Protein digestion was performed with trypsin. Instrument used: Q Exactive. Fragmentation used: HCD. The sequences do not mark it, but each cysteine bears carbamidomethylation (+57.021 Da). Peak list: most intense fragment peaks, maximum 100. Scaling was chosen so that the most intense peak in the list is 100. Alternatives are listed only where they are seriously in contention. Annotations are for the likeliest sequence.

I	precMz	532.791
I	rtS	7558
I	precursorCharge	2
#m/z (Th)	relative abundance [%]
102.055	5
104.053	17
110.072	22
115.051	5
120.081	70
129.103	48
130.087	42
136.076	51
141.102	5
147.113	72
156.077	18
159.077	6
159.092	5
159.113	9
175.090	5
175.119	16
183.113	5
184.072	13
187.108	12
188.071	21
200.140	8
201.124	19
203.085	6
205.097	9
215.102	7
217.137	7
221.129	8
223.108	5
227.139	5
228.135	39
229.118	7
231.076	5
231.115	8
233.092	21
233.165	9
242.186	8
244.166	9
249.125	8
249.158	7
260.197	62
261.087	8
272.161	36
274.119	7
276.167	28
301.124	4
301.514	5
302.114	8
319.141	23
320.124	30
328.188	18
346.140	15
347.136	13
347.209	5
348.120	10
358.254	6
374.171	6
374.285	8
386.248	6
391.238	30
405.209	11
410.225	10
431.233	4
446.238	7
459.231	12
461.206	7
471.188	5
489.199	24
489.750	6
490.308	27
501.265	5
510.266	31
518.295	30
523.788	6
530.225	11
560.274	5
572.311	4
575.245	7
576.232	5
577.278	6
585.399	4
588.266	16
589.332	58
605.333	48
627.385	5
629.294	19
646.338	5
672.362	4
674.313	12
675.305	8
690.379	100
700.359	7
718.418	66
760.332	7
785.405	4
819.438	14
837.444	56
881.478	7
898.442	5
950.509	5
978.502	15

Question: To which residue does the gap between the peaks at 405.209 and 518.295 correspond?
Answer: For a gap of 113.086, the match is leucine or isoleucine (L/I), with residue mass 113.084.

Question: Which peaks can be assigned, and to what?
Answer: 175.119: y1 +R, 276.167: y2 +T, 405.209: y3 +E, 518.295: y4 +L, 589.332: y5 +A, 690.379: y6 +T, 837.444: y7 +F, 115.051: b2 +GG, 228.135: b3 +L, 501.265: y4-NH3, 672.362: y6-H2O, 819.438: y7-H2O, 410.225: y7-H2O 2+, 200.140: a3, 523.788: parent-H2O 2+, 102.055: imm(E), 120.081: imm(F)

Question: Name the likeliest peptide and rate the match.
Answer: GGLFTALETR
Conf.: 99%

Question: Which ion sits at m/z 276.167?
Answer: The ion y2 accounts for m/z 276.167: the last 2 residues (TR), charge 1+.

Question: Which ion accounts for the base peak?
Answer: Identity of m/z 690.379: y6 - the last 6 residues (TALETR), charge 1+.